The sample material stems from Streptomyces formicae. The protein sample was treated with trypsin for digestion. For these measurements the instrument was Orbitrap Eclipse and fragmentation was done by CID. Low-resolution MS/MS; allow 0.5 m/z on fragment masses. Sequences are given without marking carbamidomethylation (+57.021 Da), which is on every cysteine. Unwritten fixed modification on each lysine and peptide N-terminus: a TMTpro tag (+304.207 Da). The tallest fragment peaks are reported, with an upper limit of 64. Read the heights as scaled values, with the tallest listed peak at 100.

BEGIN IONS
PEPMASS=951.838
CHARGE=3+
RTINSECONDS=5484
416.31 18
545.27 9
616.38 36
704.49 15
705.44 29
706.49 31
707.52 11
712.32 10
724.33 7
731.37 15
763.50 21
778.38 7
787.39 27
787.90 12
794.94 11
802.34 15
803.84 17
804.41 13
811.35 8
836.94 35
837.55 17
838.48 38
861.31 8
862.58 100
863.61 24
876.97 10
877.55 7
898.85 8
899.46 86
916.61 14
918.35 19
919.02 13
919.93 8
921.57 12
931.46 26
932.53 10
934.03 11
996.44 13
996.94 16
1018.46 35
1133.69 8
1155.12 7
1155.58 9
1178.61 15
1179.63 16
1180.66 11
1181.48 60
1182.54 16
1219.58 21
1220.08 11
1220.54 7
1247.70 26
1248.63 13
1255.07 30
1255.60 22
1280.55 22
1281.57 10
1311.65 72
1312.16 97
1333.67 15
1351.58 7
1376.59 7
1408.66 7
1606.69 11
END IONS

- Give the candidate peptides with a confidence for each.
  {"VVLFVSPSNPTGAVYSEADAEAIGR": "almost certain"}

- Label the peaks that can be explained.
  862.58 [b5], 1312.16 [b23²⁺], 1181.48 [y11], 616.38 [y6], 1018.46 [y10], 836.94 [b14²⁺], 1255.07 [b22²⁺], 787.39 [b13²⁺], 1247.70 [b9], 931.46 [y9], 863.61 [b5 M+1], 1280.55 [y12], 763.50 [b4], 1219.58 [b21²⁺], 416.31 [y4], 803.84 [y16²⁺], 996.94 [y20²⁺], 1182.54 [y11 M+1], 1333.67 [y13-H2O], 802.34 [y8], 731.37 [y7], 1248.63 [b9 M+1], 921.57 [a6], 1606.69 [y16], 794.94 [y16-H2O²⁺], 932.53 [y9 M+1], 1281.57 [y12 M+1], 1155.58 [b20²⁺], 545.27 [y5], 1133.69 [b8], 861.31 [y17²⁺], 778.38 [b13-H2O²⁺], 1408.66 [y14], 1351.58 [y13]

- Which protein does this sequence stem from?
  Aminotransferase (KY5_4777c, A0A291QEE0), residues 188 to 212.

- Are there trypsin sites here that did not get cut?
  Zero missed sites.

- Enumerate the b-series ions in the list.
  b4, b5, b8, b9, b13, b14, b20, b21, b22 and b23.